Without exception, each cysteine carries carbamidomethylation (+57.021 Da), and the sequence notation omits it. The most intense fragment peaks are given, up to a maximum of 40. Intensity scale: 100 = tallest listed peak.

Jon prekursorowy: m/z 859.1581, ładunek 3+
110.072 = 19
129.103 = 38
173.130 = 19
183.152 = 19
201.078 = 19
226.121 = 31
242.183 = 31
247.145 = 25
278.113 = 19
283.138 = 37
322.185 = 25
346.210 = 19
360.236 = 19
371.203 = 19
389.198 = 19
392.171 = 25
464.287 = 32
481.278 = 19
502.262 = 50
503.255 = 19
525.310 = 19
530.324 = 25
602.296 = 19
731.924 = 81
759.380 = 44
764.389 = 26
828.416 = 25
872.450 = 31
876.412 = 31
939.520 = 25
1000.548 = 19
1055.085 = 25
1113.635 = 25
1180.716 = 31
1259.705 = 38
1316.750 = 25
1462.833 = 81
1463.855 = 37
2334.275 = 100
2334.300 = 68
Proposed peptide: LKPQYLEQLPGQLKQFSLFLGK
Probability correct: 90%
Formula: C123H195N29O31 | Theoretical neutral mass: 2574.4574 Da | Precursor mass error: -1.9 ppm | Backbone bonds with an ion: 7 of 21 | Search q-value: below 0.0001 | Observed mass: 2574.452 Da | Stretches of unproven order: L1-K2, P3-Q4, Y5-Q8, P10-Q12, L13-K14, Q15-L18, F19-K22
Assignments:
ion	m/z
y1-H2O	129.10
b2	242.18
int PGQ	283.14
y4	464.29
int PQYL	502.26
y9-H2O++	525.31
y13++	731.92
y8	939.52
b8	1000.55
y18++	1055.09
b9	1113.64
y10	1180.72
y13	1462.83
y20	2334.28

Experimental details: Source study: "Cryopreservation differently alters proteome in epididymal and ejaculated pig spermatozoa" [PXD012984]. The biological material was derived from Sus scrofa domesticus. The sample: material: spermatozoa. Digested with trypsin. MS/MS acquired on TripleTOF 5600.